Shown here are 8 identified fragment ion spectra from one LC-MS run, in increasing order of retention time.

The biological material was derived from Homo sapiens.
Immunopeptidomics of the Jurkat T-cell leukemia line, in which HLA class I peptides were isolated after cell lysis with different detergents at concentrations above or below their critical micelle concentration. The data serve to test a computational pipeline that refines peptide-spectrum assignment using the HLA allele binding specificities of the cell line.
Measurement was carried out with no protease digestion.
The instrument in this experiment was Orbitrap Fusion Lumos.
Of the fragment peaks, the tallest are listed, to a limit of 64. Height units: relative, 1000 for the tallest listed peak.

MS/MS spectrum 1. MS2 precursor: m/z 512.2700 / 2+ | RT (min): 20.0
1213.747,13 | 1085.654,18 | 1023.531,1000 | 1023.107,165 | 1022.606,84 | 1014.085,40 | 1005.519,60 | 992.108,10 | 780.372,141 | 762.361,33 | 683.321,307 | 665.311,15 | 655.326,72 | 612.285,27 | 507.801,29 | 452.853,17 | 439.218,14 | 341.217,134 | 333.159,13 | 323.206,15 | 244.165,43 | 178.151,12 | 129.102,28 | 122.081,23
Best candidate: GSRHSSAPPK - 90%
Source protein: FACT complex subunit SPT16 (SUPT16H, Q9Y5B9); Residues: 1034-1043
Annotated peaks: 1023.531: prec | 683.321: b7 | 780.372: b8 | 341.217: y3 | 655.326: a7 | 244.165: y2 | 762.361: b8-H2O | 129.102: y1-H2O | 612.285: b6 | 323.206: y3-H2O | 665.311: b7-H2O | 439.218: b9^2+ | 333.159: b7-H2O^2+

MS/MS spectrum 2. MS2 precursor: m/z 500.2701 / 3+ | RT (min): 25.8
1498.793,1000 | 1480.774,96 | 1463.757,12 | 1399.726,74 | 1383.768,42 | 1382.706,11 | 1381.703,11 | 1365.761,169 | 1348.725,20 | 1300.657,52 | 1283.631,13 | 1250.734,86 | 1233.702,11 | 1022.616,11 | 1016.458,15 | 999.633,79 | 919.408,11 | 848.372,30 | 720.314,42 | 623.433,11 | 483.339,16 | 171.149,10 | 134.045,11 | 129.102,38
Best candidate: VVRKPAQSRLDDD - 99%
Source protein: Small ribosomal subunit protein uS15m (MRPS15, P82914); Residues: 54-66
Annotated peaks: 1498.793: prec | 1365.761: b12 | 1250.734: b11 | 1399.726: y12 | 1300.657: y11 | 720.314: y6 | 848.372: y7 | 1348.725: b12-NH3 | 483.339: b4 | 1016.458: y9 | 1283.631: y11-NH3 | 1233.702: b11-NH3 | 134.045: y1 | 1382.706: y12-NH3 | 1022.616: b9 | 1381.703: y12-H2O | 919.408: y8 | 171.149: a2

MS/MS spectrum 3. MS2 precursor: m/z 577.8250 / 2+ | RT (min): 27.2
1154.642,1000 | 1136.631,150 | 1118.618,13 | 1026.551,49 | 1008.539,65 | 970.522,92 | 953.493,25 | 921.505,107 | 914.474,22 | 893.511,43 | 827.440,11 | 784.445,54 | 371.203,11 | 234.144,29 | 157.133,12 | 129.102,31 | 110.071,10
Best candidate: ALPRQAFHSK - 90%
Source protein: Cyclin-dependent kinase 6 (CDK6, Q00534); Residues: 248-257
Annotated peaks: 1154.642: prec | 921.505: b8 | 970.522: y8 | 1008.539: b9 | 784.445: b7 | 893.511: a8 | 129.102: y1-H2O | 234.144: y2 | 953.493: y8-NH3 | 157.133: a2 | 371.203: y3 | 110.071: immonium H

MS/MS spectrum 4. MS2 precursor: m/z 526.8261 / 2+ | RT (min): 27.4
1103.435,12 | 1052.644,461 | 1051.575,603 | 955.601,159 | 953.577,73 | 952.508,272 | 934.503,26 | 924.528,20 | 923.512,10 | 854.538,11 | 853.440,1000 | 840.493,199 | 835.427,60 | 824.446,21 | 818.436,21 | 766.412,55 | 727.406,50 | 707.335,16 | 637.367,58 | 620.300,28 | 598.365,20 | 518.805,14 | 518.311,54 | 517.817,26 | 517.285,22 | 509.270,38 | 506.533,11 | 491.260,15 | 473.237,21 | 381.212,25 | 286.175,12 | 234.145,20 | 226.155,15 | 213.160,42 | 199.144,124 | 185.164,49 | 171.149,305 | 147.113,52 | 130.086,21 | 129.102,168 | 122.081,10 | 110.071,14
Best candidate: VLLEHSVKK - 90%
Source protein: Anaphase-promoting complex subunit 5 (ANAPC5, Q9UJX4); Residues: 359-367
Annotated peaks: 1052.644: prec | 840.493: y7 | 129.102: y1-H2O | 953.577: y8 | 518.311: prec-NH3^2+ | 147.113: y1 | 727.406: y6 | 185.164: a2 | 213.160: b2 | 517.817: prec-H2O^2+ | 130.086: y1-NH3 | 598.365: y5 | 110.071: immonium H
Likely also present: VVSEKQFSK [z=2] - 199.144: b2 | 234.145: y2 | 286.175: b3 | 381.212: y3 | 509.270: y4 | 637.367: y5 | 766.412: y6 | 818.436: b7 | 853.440: y7 | 952.508: y8

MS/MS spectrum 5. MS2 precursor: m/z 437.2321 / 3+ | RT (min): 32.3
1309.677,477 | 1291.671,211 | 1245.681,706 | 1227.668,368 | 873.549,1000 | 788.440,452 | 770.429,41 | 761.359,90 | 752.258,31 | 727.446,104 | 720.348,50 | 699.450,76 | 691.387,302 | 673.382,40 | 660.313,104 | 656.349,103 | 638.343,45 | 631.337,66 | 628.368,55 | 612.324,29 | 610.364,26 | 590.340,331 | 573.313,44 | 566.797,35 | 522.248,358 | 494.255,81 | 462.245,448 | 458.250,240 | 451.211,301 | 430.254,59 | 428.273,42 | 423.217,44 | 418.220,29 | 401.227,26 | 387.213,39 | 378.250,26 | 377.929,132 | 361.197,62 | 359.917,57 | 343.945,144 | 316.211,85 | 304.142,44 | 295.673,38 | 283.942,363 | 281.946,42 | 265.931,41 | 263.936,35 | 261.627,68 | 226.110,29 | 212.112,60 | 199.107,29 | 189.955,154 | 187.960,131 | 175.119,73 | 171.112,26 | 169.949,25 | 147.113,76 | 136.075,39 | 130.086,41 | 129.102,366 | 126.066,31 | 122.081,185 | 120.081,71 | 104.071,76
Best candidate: RM(+15.99)FAPTKTWR - 99%
Source protein: Large ribosomal subunit protein uL4 (RPL4, P36578); Residues: 100-109
Annotated peaks: 1309.677: prec | 788.440: y6 | 462.245: y3 | 522.248: b4 | 590.340: y4 | 691.387: y5 | 451.211: b3 | 458.250: b4-CH4SO | 656.349: b6-CH4SO | 494.255: a4 | 175.119: y1 | 120.081: immonium F | 261.627: b4^2+ | 361.197: y2 | 720.348: b6 | 423.217: a3 | 573.313: y4-NH3 | 304.142: b2 | 770.429: y6-H2O | 673.382: y5-H2O | 387.213: b3-CH4SO | 295.673: y4^2+ | 226.110: b3^2+

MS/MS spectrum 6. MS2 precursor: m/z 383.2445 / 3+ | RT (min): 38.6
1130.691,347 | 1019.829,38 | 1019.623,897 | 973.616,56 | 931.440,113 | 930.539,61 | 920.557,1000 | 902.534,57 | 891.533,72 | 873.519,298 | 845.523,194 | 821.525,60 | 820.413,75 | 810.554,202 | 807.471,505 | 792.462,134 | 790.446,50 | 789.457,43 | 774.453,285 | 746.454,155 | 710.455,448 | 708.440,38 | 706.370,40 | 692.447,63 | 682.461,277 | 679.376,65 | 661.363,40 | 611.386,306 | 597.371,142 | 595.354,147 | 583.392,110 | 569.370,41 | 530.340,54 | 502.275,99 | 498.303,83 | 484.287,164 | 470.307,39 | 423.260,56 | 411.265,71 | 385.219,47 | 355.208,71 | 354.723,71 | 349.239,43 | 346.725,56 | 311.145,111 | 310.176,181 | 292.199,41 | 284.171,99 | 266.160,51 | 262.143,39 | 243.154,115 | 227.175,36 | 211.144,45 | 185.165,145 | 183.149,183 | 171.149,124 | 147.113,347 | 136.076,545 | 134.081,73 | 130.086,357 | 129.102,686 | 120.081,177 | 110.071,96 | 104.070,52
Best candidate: KVIDRILYK - 99%
Source protein: Splicing factor 3B subunit 1 (SF3B1, O75533); Residues: 554-562
Annotated peaks: 920.557: y7 | 1019.623: y8 | 129.102: y1-H2O | 136.076: immonium Y | 807.471: y6 | 130.086: y1-NH3 | 147.113: y1 | 310.176: y2 | 484.287: internal VIDR | 595.354: b5-NH3 | 498.303: internal IDRI | 411.265: b7-NH3^2+ | 354.723: b6-NH3^2+ | 692.447: y5 | 821.525: b7-NH3 | 346.725: y5^2+ | 423.260: y3 | 790.446: y6-NH3 | 385.219: internal IDR | 211.144: b2-NH3 | 789.457: y6-H2O | 708.440: b6-NH3 | 227.175: internal IL

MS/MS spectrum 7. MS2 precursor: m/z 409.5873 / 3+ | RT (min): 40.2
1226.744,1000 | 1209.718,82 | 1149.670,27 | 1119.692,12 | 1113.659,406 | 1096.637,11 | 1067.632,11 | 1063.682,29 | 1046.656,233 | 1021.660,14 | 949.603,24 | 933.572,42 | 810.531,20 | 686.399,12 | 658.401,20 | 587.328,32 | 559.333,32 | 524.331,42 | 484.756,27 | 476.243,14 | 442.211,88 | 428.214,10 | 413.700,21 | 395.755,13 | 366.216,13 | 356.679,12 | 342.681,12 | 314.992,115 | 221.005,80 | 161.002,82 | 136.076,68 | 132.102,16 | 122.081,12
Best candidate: YPRGLVPRRL - 99%
Source protein: N-alpha-acetyltransferase 15, NatA auxiliary subunit (NAA15, Q9BXJ9); Residues: 287-296
Annotated peaks: 1226.744: prec | 1046.656: y9-NH3 | 136.076: immonium Y | 524.331: y4-NH3 | 559.333: a5 | 587.328: b5 | 1063.682: y9 | 949.603: y8-NH3 | 810.531: y7 | 658.401: a6 | 132.102: y1 | 686.399: b6

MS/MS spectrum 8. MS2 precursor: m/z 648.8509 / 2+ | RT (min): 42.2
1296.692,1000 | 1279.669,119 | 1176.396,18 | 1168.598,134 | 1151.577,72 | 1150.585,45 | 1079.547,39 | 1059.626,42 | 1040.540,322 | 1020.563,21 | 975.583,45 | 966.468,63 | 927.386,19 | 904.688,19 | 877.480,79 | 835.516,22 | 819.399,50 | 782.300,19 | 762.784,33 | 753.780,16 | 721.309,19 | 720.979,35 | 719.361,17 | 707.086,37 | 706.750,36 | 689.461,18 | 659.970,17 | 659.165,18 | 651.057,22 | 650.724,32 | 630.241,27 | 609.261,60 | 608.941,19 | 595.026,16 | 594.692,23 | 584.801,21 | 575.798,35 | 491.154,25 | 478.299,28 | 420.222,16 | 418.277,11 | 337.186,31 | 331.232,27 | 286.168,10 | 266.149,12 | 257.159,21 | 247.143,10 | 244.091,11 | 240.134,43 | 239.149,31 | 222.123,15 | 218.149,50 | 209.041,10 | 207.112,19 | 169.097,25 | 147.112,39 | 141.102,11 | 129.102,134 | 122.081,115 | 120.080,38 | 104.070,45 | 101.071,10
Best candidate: KQYGNEVFLAK - 99%
Source protein: T-complex protein 1 subunit theta (CCT8, P50990); Residues: 171-181
Annotated peaks: 1296.692: prec | 1040.540: y9 | 129.102: y1-H2O | 1168.598: y10 | 877.480: y8 | 1151.577: y10-NH3 | 966.468: b8 | 218.149: y2 | 819.399: b7 | 1150.585: b10 | 240.134: b2-NH3 | 1079.547: b9 | 147.112: y1 | 120.080: immonium F | 575.798: b10^2+ | 239.149: b2-H2O | 478.299: y4 | 331.232: y3 | 257.159: b2 | 584.801: y10^2+ | 420.222: b3 | 101.071: immonium Q